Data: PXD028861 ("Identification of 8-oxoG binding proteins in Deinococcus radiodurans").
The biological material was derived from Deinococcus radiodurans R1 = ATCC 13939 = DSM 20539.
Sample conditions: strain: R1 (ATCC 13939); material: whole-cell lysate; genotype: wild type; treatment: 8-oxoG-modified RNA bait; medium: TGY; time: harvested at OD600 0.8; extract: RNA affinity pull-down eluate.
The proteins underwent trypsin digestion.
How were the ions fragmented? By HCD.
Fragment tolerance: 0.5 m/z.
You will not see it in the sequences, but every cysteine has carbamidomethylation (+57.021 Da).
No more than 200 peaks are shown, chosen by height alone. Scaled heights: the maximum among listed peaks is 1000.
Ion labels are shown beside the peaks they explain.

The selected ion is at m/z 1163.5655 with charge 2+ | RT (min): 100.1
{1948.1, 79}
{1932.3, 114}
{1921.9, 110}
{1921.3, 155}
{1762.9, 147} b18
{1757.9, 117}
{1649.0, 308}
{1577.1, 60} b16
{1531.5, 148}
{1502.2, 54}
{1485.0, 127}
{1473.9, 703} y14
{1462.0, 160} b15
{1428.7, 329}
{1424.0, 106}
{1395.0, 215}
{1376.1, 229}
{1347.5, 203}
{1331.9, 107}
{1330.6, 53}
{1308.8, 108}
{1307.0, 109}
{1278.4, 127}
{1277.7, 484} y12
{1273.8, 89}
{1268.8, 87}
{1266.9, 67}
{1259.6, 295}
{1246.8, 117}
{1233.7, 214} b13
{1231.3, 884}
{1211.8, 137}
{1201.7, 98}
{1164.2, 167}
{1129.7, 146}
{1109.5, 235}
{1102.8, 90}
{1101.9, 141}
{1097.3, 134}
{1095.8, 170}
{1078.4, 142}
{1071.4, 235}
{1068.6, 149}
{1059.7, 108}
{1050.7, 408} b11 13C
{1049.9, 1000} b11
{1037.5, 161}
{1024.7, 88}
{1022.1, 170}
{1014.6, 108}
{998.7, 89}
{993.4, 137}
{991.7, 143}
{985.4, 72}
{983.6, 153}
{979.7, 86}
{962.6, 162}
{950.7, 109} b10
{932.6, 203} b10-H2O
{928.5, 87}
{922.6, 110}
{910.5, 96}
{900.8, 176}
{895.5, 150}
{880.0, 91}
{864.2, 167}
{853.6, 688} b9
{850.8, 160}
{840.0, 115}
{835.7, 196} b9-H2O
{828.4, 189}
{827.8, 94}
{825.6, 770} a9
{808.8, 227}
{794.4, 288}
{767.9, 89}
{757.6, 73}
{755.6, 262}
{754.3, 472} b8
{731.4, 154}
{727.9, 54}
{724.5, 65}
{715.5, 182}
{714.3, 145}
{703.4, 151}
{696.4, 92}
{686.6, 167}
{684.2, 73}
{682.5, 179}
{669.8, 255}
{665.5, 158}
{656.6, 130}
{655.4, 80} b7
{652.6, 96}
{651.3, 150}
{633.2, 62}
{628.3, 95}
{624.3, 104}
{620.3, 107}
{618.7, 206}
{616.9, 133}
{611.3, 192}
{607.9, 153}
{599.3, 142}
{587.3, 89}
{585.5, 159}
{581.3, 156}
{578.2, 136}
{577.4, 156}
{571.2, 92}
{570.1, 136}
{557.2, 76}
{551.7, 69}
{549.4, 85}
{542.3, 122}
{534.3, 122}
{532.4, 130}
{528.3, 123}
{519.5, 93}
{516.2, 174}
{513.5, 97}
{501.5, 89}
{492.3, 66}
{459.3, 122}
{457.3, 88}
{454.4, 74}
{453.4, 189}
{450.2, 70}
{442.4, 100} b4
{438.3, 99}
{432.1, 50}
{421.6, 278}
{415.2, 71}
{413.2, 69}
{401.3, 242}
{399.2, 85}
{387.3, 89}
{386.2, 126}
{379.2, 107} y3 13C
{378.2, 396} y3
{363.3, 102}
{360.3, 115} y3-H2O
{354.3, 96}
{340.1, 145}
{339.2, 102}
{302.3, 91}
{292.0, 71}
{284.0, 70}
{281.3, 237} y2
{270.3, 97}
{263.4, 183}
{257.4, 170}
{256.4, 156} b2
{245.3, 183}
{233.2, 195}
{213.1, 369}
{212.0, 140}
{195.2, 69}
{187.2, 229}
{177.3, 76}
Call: RVGEGGVVVPVPSLDDADGEPDF (confidence 0.90)
Mods: none
Formula: C101H156N26O37
Monoisotopic mass: 2325.1125 Da
Explained intensity: 26%
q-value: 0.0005
Protein match: MutT/nudix family protein (DR_0550, Q9RWW5)
Position in protein: 228-250
Measured neutral mass: 2325.116 Da
Order not fixed by the main ion series: R1-V2, G3-E4, G5-V7, P12-S13, L14-D15, A17-D18, G19-E20, D22-F23